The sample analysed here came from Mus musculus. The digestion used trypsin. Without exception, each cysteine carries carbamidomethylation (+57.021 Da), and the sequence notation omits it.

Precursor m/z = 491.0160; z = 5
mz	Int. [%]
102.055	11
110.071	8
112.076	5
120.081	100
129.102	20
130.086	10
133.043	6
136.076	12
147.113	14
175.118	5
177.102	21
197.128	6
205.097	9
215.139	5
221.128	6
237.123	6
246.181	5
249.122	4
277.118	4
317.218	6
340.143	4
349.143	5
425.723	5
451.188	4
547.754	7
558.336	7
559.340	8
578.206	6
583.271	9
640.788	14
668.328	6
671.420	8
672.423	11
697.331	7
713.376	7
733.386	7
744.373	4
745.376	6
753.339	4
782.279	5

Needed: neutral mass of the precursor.
The neutral mass is 2450.044 Da, from (m/z − 1.00728) × 5.

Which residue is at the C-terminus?
Lysine, i.e. K.

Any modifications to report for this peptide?
No.

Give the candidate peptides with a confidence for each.
CKCEFGFELDADEHHCVAVK (confident, 99%)

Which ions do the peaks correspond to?
- Imm-E, 102.055
- Imm-H, 110.071
- Imm-F, 120.081
- y1-H2O, 129.102
- y1-NH3, 130.086
- a1, 133.043
- y1, 147.113
- internal FG-CO, 177.102
- internal FG, 205.097
- y2, 246.181
- internal EF-CO, 249.122
- internal EF, 277.118
- y3, 317.218
- y7^2, 425.723
- y9^2, 547.754
- b4, 578.206
- y10^2, 583.271
- y11^2, 640.788
- y12^2, 697.331
- y6, 713.376
- y13-NH3^2, 753.339

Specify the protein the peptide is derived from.
Low-density lipoprotein receptor-related protein 2 (Lrp2, A2ARV4), residues 688 to 707.

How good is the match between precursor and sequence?
Theoretical m/z = 491.0163, thus error = -0.7 ppm.

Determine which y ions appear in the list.
y1, y2, y3, y6, y7, y9, y10, y11 and y12.

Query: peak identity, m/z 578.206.
What appears at m/z 578.206 is b4, namely the first 4 residues (CKCE), charge 1+.